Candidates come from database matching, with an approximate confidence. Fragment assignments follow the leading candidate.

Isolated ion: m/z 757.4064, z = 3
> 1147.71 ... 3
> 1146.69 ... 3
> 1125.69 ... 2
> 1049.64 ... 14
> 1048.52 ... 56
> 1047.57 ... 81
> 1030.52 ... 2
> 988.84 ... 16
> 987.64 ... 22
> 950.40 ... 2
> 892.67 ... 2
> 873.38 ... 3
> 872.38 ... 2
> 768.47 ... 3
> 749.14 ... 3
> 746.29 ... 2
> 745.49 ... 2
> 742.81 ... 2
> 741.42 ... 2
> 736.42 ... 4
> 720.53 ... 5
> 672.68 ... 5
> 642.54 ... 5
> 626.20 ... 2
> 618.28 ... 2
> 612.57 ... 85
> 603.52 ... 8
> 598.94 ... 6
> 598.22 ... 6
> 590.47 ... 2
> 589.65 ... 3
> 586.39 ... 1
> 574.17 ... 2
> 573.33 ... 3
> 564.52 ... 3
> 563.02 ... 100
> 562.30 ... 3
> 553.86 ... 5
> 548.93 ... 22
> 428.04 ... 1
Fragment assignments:
y9 1047.57
y10 +V 1146.69
y11^2 +H 642.54
b3 +[TMT6plex]-IMV 573.33
b4 +V 672.68
b7 +SID 987.64
b8^2 +H 563.02
b9^2 +V 612.57
y9-NH3 1030.52
b5-H2O 741.42
b9-H2O^2 603.52
b7+i 988.84
y9+i 1048.52
y10+i 1147.71
Sequence: [TMT6plex]-IMVVSIDHVPSNMMAQIR - confident
Modifications: a TMT 6/10/11-plex tag on the N-terminus
Formula: C95[13C]4H169N26[15N]O27S3
Calculated mass: 2269.1948 Da
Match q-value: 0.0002
Stretches of unproven order: I1-V3, S5-D7, P10-R18

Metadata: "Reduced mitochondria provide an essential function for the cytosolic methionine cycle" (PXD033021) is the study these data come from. The biological material was derived from Paratrimastix pyriformis. Recorded for this sample: material: cells; tmt channels: differential centrifugation subcellular fractions (LOPIT). The protein sample was treated with trypsin for digestion. Mass spectrometer: Orbitrap Fusion. Fragmentation method: CID. Fragment tolerance: 0.5 m/z.